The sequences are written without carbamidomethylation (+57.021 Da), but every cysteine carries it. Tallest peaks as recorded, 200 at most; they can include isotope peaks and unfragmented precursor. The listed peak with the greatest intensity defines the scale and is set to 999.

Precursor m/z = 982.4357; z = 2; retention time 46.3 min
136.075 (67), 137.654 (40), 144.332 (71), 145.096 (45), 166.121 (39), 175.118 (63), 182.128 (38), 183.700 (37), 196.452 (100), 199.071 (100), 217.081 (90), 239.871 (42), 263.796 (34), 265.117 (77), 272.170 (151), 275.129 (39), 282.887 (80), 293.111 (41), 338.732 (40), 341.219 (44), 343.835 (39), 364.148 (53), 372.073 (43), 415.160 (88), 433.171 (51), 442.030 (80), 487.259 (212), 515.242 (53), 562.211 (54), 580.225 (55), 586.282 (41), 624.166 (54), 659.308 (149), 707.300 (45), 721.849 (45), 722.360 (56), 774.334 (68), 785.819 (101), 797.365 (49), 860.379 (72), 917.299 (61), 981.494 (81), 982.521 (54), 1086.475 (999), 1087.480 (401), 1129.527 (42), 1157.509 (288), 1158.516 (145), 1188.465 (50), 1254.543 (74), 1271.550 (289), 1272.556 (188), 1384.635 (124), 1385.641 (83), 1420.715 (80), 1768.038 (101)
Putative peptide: EYASELNAPSQDGDSQPR - 0.99
Modified residues: none | Molecular formula: C80H122N24O34 | Monoisotopic mass: 1962.8555 Da | Share of listed intensity explained: 67% | Backbone bonds with an ion: 11 of 17 | Protein: RNA binding motif protein 25 (RBM25, A0A671YLF9) | Protein positions: 213-230 | Taxon: Sparus aurata
Fragment ions: 175.118 y1, 272.170 y2, 487.259 y4, 659.308 y6, 774.334 y7, 1086.475 y10, 1157.509 y11, 1271.550 y12, 1384.635 y13, 293.111 b2, 364.148 b3, 580.225 b5, 433.171 b4-H2O, 562.211 b5-H2O, 860.379 b8-H2O, 265.117 a2, 199.071 internal SE-H2O, 217.081 internal SE, 136.075 immonium Y, 1087.480 y10 M+1, 1158.516 y11 M+1, 1272.556 y12 M+1, 1385.641 y13 M+1

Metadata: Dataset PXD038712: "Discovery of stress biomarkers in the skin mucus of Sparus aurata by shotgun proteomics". Species sampled: Sparus aurata. Conditions of this sample: material: skin mucus; treatment: repeated net-handling. Proteins were subjected to digestion with trypsin. MS/MS acquired on Q Exactive.